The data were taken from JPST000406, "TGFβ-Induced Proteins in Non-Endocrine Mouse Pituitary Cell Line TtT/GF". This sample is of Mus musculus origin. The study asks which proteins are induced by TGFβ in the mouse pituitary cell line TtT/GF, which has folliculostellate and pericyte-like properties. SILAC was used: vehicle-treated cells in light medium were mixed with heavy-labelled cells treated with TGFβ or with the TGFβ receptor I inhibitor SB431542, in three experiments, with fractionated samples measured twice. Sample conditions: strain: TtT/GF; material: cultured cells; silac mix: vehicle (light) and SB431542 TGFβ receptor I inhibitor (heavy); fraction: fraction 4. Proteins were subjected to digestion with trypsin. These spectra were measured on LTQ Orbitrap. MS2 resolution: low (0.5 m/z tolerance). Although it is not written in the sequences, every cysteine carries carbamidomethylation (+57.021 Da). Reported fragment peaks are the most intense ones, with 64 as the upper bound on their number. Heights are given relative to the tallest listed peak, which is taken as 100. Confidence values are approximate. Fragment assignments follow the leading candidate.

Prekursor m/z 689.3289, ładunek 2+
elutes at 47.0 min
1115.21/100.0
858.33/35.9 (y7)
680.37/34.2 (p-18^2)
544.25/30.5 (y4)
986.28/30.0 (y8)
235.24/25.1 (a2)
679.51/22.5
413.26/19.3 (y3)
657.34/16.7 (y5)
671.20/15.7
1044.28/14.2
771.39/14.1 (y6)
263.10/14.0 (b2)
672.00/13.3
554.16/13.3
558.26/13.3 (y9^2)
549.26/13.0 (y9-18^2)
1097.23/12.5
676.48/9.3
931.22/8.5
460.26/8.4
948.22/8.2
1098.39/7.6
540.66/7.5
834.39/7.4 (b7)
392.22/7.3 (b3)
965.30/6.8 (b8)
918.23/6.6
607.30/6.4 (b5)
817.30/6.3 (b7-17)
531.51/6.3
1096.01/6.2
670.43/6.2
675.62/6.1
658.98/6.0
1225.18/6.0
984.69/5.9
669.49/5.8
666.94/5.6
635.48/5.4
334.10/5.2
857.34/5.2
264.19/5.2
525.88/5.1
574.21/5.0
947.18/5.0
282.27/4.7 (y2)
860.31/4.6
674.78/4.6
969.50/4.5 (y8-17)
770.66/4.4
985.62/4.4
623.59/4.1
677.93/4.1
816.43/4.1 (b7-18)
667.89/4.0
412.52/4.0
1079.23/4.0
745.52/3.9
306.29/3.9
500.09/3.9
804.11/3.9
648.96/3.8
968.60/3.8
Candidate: YVEQSNLMMEK[+6.0201]
How sure: 99%
Modified residues: a heavy SILAC label on K11
Elemental formula: C52[13C]6H94N14O20S2
Theoretical neutral mass: 1376.6412 Da
Error: +1.5 ppm
Explained intensity: 42%
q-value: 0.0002
Protein match: FK506-binding protein 15 (Fkbp15, Q6P9Q6)
Protein positions: 603-613
Protein's organism: Mus musculus
Residues the ladder does not order: Y1-V2, E10-K11